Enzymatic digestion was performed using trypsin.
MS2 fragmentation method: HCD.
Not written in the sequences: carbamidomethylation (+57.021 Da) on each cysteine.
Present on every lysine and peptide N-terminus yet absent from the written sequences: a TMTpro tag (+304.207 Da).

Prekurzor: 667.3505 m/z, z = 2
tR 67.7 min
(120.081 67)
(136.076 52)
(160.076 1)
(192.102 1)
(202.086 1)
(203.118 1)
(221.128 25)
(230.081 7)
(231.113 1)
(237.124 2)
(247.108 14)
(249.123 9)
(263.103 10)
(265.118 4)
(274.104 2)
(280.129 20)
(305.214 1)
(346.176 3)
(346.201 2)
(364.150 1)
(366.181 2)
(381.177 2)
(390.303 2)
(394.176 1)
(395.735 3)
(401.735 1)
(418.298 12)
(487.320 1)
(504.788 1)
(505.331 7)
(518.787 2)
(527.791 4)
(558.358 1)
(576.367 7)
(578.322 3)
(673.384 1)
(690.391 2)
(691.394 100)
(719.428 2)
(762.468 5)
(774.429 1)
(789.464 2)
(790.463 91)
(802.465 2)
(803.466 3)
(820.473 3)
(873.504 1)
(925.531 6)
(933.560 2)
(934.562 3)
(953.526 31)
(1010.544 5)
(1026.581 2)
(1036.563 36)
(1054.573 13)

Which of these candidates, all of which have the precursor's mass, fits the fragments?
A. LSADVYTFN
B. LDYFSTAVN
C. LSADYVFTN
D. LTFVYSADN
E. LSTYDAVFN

Result: A, LSADVYTFN. The number of matched b and y ions is 9 for A, 1 for B, 6 for C, 1 for D and 4 for E.

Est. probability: 0.99
Fragment ions:
m/z 120.081: immonium F
m/z 136.076: immonium Y
m/z 221.128: TF-CO internal
m/z 231.113: TF-H2O internal
m/z 237.124: YT-CO internal
m/z 247.108: YT-H2O internal
m/z 249.123: TF internal
m/z 263.103: y2-NH3
m/z 265.118: YT internal
m/z 274.104: SAD internal
m/z 280.129: y2
m/z 305.214: intact tag
m/z 364.150: y3-NH3
m/z 381.177: y3
m/z 390.303: a1
m/z 418.298: b1
m/z 487.320: b2-H2O
m/z 505.331: b2
m/z 558.358: b3-H2O
m/z 576.367: b3
m/z 673.384: b4-H2O
m/z 691.394: b4
m/z 762.468: a5
m/z 790.463: b5
m/z 925.531: a6
m/z 953.526: b6
m/z 1026.581: a7
m/z 1036.563: b7-H2O
m/z 1054.573: b7